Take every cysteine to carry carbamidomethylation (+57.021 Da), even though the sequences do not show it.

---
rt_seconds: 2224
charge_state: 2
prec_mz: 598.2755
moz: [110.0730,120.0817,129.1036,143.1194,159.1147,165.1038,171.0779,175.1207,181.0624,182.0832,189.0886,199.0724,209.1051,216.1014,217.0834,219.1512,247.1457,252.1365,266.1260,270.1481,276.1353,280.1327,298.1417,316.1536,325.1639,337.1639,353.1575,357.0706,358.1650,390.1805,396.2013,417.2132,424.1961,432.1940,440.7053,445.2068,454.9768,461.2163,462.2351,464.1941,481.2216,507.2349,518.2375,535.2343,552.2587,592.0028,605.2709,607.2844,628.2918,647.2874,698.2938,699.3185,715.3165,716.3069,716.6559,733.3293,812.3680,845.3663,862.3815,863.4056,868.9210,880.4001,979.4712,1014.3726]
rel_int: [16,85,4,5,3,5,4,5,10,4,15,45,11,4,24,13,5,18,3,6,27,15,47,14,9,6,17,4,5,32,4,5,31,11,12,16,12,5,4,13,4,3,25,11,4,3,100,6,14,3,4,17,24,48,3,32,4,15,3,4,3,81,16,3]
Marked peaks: 110.0730 (H immonium), 120.0817 (F immonium), 182.0832 (y1), 189.0886 (a2), 199.0724 (b2-H2O), 209.1051 (int(AH)), 216.1014 (int(QS)), 217.0834 (b2), 219.1512 (int(VF-CO)), 247.1457 (int(VF)), 266.1260 (int(GAH)), 276.1353 (int(FQ)), 298.1417 (b3-H2O), 316.1536 (b3), 337.1639 (int(GAHA)), 353.1575 (int(SGAH)), 358.1650 (y7-H2O^2), 390.1805 (y3), 432.1940 (y8-NH3^2), 440.7053 (y8^2), 445.2068 (b4-H2O), 461.2163 (y4), 462.2351 (int(SVFQ)), 518.2375 (y5), 605.2709 (y6), 715.3165 (y7-H2O), 716.3069 (y7-NH3), 733.3293 (y7), 862.3815 (y8-H2O), 880.4001 (y8), 979.4712 (y9)
Sequence: ESVFQSGAHAY 0.99
Modified residues: none
Chemical formula: C53H74N14O18
Error: +4.9 ppm
Intensity explained: 74%
Species: Homo sapiens
Neutral mass: 1194.536 Da

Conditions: Sample from Homo sapiens. Which fragmentation method? HCD.